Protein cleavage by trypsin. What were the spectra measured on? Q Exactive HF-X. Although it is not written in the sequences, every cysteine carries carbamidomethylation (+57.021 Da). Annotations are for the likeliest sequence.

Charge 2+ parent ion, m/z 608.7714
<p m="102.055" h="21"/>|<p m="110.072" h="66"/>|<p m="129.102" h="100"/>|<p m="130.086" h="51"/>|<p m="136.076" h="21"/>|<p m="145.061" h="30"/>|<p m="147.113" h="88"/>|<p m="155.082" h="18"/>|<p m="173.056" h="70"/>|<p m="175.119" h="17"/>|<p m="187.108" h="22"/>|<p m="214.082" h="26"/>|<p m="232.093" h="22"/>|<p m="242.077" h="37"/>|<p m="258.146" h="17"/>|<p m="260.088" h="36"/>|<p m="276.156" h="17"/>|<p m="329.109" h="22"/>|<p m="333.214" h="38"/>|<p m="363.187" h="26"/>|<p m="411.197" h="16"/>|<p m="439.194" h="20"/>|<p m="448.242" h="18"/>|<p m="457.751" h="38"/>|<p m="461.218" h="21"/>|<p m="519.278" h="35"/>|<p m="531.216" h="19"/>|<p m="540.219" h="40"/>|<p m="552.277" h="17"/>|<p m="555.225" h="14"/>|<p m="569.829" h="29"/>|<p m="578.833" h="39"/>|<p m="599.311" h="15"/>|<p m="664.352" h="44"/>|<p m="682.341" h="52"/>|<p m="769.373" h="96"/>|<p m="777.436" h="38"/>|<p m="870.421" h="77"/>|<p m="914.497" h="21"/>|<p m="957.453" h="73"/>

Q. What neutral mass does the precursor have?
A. It is 1215.528 Da, since (m/z − 1.00728) × 2 gives that value.

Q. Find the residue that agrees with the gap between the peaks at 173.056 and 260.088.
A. The gap amounts to 87.032; the matching residue is serine (S) at residue mass 87.032.

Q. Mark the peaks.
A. y1-H2O at 129.10 | y1-NH3 at 130.09 | Y immonium at 136.08 | a2 at 145.06 | y1 at 147.11 | b2 at 173.06 | internal SV at 187.11 | a3 at 232.09 | b3-H2O at 242.08 | b3 at 260.09 | b4-H2O at 329.11 | y3 at 333.21 | y4 at 448.24 | y5 at 519.28 | y6 at 682.34 | y7 at 769.37 | y8 at 870.42 | y9 at 957.45

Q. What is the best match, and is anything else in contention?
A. DGSSTSYADSVK
Confidence: near certain, 99%

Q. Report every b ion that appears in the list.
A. b2 and b3.